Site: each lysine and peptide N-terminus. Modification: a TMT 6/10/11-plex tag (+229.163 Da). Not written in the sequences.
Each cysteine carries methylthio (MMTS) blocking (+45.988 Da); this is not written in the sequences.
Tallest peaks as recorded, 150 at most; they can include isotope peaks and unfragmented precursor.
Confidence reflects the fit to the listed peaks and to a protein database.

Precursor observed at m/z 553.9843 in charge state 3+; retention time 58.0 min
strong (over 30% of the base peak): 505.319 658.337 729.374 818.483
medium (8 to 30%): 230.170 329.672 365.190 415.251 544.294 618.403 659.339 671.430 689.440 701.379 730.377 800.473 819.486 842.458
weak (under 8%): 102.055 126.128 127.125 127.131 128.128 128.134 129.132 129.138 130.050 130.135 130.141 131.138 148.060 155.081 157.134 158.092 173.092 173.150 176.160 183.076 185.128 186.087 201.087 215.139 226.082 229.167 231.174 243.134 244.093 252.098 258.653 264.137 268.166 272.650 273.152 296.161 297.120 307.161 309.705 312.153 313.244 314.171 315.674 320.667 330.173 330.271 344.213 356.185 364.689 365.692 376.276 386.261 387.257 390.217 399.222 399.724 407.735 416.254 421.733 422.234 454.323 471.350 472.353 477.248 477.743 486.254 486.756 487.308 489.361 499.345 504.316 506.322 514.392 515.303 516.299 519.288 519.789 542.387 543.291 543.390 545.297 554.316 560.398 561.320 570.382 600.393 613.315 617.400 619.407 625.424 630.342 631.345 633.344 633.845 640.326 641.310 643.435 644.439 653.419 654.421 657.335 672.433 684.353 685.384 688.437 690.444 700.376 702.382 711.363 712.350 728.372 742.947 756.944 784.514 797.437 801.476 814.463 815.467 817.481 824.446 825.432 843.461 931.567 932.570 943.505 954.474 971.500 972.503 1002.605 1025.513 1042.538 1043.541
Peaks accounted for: y1+ (148.06), y2+ (505.32), y3+ (618.40), y3++ (309.71), y4+ (689.44), y5+ (818.48), y6+ (931.57), y7+ (1002.61), b1+ (344.21), b2+ (415.25), b3+ (544.29), b4+ (658.34), b5+ (729.37), b6+ (842.46), b7+ (971.50), b8+ (1042.54), b10++ (756.94), y1-H2O+ (130.05), y2-H2O+ (487.31), y3-H2O+ (600.39), y4-H2O+ (671.43), y5-H2O+ (800.47), b4-H2O+ (640.33), b4-NH3+ (641.31), b5-H2O+ (711.36), b5-NH3+ (712.35), b6-H2O+ (824.45), b6-NH3+ (825.43), b7-NH3+ (954.47), b8-NH3+ (1025.51), a2+ (387.26), a3+ (516.30), a4+ (630.34), a5+ (701.38), a6+ (814.46), a7+ (943.51), int(AI-CO) (157.13), int(NA-CO) (158.09), int(AE-CO) (173.09), int(AE-H2O) (183.08), int(AI) (185.13), int(NA) (186.09), int(AE) (201.09), int(IE-CO) (215.14), int(EN-H2O) (226.08), int(IE) (243.13), int(EN) (244.09), int(AIE-H2O) (296.16), int(AIE) (314.17), int(LK) (471.35), int(ALK) (542.39), imm(E) (102.06), whole tag (230.17), tag reporter (126.13), tag reporter (127.13), tag reporter (127.13), tag reporter (128.13), tag reporter (128.13), tag reporter (129.13), tag reporter (129.14), tag reporter (130.14), tag reporter (130.14), tag reporter (131.14), whole tag 13C (231.17), b2+ 13C (416.25), int(LK) 13C (472.35), y2+ 13C (506.32), int(ALK) 13C (543.39), b3+ 13C (545.30), y3+ 13C (619.41), a4+ 13C (631.35), b4+ 13C (659.34), y4-H2O+ 13C (672.43), y4+ 13C (690.44), a5+ 13C (702.38), b5+ 13C (730.38), y5-H2O+ 13C (801.48), a6+ 13C (815.47), y5+ 13C (819.49), b6+ 13C (843.46), y6+ 13C (932.57), b7+ 13C (972.50), b8+ 13C (1043.54)
Possible peptides:
* NAENAIEALKE (confidence 99%)
Modifications: only the fixed ones; Error: +4.0 ppm; Share of listed intensity explained: 85%; Bonds covered: 10 of 10; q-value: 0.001; Residues the ladder does not order: none

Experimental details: Origin (species): Mus musculus. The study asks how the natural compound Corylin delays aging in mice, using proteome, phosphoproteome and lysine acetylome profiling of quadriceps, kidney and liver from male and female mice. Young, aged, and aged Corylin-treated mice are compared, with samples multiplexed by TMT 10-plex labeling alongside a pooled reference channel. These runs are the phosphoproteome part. Recorded for this sample: strain: C57BL/6J; material: quadriceps muscle; extract: TiO2 phosphopeptide enrichment (acetyl-lysine flow-through); sex: male; mixed groups: young, aged, aged + Corylin, pooled reference. Digestion: trypsin. MS instrument: Orbitrap Fusion Lumos.